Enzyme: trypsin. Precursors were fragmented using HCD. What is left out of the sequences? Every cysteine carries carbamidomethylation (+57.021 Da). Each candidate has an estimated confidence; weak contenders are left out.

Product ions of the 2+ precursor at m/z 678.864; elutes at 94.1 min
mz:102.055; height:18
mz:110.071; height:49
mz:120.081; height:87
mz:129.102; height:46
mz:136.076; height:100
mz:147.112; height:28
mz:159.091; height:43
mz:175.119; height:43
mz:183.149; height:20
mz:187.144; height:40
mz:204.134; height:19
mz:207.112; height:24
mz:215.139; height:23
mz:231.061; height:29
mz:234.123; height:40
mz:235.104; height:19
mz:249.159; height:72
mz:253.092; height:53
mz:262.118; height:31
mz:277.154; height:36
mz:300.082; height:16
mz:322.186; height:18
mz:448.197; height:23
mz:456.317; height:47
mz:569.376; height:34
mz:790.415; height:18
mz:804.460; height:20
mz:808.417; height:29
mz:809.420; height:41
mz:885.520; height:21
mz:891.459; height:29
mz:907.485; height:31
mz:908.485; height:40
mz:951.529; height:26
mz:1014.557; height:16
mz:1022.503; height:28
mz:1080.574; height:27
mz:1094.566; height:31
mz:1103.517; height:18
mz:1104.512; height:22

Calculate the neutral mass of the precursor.
Taking the proton mass 1.00728 off the m/z and then multiplying by 2 gives 1355.713 Da.

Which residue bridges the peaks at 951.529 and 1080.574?
The two peaks differ by 129.045; this matches glutamate (E), residue mass 129.043.

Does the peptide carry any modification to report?
No, none.

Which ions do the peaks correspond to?
102.055	E immonium
120.081	F immonium
129.102	y1-18
136.076	Y immonium
147.112	y1
249.159	a2
277.154	b2
456.317	y4
804.460	y7
951.529	y8
1080.574	y9

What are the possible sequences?
IYEFYNAPIVK - 99%

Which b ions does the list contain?
b2.

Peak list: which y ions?
y1, y4, y7, y8 and y9.

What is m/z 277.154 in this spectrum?
Peak at m/z 277.154, assigned b2: the first 2 residues (IY), charge 1+.

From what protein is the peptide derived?
Transient receptor potential cation channel subfamily M member 3 (Trpm3, J9SQF3, Mus musculus), residues 887 to 897; the same sequence is also encoded elsewhere (other genes: 2).